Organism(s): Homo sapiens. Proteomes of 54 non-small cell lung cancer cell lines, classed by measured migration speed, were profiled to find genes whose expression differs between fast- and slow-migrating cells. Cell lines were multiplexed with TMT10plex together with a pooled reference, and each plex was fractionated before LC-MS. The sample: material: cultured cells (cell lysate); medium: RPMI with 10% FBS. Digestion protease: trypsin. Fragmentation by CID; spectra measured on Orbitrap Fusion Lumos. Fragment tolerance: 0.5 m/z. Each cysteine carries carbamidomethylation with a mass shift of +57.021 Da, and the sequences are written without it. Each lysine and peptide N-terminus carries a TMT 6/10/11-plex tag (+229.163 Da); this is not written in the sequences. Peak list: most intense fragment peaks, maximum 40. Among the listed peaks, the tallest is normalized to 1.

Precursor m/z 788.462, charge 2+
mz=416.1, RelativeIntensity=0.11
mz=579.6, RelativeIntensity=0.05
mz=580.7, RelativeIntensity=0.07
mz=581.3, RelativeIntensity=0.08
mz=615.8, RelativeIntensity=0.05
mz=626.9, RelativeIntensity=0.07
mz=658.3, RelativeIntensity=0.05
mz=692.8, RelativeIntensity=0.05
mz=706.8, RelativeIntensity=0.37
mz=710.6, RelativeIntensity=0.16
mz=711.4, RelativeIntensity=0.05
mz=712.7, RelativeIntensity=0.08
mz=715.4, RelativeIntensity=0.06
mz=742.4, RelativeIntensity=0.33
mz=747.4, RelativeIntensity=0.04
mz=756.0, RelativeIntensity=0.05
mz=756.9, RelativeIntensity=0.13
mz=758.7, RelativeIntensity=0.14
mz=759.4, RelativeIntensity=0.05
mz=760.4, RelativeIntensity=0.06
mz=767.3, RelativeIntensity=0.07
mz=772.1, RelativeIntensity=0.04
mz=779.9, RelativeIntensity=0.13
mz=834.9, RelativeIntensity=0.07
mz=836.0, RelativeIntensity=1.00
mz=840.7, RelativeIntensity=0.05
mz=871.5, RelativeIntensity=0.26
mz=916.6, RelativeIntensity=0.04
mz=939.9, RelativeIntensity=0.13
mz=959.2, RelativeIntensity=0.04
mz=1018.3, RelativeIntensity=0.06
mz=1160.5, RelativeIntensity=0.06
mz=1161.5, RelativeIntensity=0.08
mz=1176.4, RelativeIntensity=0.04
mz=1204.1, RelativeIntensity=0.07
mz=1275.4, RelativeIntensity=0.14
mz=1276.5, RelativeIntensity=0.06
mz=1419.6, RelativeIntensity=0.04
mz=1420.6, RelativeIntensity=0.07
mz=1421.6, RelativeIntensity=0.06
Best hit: ADIEEIKSGR (90%)
PTMs: only the fixed ones; Molecular formula: C62[13C]8H120N16[15N]2O22; Bond coverage: 2 of 9; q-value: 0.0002; Source protein: Nucleobindin-2 (NUCB2, P80303); Location: 78-87; Measured neutral mass: 1574.909 Da; Residues the ladder does not order: I3-R10
Peak identities:
1160.5: y(8)
581.3: y(8)++
1275.4: y(9)
416.1: b(2)
1276.5: y(9) 13C